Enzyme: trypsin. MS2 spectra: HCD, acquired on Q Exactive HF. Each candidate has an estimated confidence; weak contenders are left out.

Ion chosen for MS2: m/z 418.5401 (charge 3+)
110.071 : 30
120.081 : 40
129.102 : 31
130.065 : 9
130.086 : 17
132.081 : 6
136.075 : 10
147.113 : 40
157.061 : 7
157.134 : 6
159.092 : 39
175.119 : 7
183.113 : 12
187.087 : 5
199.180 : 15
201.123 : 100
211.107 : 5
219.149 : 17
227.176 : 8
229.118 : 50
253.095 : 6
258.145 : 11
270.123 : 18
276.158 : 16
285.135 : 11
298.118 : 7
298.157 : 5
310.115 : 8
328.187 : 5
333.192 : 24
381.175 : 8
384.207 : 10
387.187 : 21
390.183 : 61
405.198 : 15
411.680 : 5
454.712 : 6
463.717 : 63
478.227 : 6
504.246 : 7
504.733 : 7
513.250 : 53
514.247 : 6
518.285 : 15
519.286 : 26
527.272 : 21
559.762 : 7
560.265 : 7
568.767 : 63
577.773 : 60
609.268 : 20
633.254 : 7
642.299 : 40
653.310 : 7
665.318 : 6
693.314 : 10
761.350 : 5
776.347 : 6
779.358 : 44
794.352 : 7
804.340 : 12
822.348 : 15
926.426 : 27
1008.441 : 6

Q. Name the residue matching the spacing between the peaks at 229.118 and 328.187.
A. Gap of 99.069 observed, consistent with residue mass 99.068 for valine (V).

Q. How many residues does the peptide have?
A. 10 residues.

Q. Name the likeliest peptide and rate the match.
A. VEVFHDGHWK (confidence 0.99)

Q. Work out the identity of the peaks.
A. 110.071: H immonium, 120.081: F immonium, 129.102: y1-H2O, 130.086: y1-NH3, 147.113: y1, 159.092: W immonium, 201.123: a2, 211.107: b2-H2O, 229.118: b2, 253.095: int HD, 285.135: int FH, 310.115: int HDG, 328.187: b3, 333.192: y2, 381.175: y6-H2O++, 390.183: y6++, 454.712: y7-H2O++, 463.717: y7++, 504.246: y8-H2O++, 504.733: y8-NH3++, 513.250: y8++, 527.272: y4, 568.767: y9-H2O++, 577.773: y9++, 642.299: y5, 761.350: y6-H2O, 779.358: y6, 926.426: y7

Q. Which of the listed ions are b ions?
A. b2 and b3.

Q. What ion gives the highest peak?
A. m/z 201.123: a2, the first 2 residues (VE), charge 1+, minus CO.

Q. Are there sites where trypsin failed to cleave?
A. Count: 0.